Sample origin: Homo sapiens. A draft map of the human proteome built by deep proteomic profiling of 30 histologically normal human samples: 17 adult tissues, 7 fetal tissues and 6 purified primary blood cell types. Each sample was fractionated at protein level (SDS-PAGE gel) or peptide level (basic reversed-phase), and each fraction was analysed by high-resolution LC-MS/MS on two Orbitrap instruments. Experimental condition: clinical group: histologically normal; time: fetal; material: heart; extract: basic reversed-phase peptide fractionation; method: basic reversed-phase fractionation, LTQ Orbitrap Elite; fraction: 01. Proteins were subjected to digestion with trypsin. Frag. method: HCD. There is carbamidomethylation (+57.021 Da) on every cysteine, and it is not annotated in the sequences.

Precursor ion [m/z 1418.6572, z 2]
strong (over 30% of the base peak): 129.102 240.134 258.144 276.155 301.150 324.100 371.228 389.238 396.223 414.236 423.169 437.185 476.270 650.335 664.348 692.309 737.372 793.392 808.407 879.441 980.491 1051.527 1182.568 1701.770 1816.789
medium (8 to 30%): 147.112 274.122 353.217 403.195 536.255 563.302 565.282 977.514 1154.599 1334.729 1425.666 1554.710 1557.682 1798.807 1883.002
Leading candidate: (+43.01)-EKLCYVALDFENEMATAASSSSLEK, probable, 85%; or EK(+43.01)LCYVALDFENEMATAASSSSLEK, unlikely, 10%
Chemical formula: C120H190N30O45S2 | Error: +2.0 ppm | Order taken from the database: E1-K2, C4-L8, N12-E13
Fragment annotation (first sequence):
808.407 → y8
980.491 → y10
737.372 → y7
129.102 → y1-H2O
1051.527 → y11
879.441 → y9
650.335 → y6
414.236 → b3
1816.789 → y17
301.150 → b2
423.169 → int CYV
396.223 → b3-H2O
437.185 → int LCY
1701.770 → y16
371.228 → y3-H2O
476.270 → y4
324.100 → int CY
1182.568 → y12
276.155 → y2
258.144 → y2-H2O
389.238 → y3
563.302 → y5
1425.666 → y14
536.255 → int LCYV
1554.710 → y15
147.112 → y1
274.122 → int LC
1798.807 → y17-H2O
565.282 → int KLCY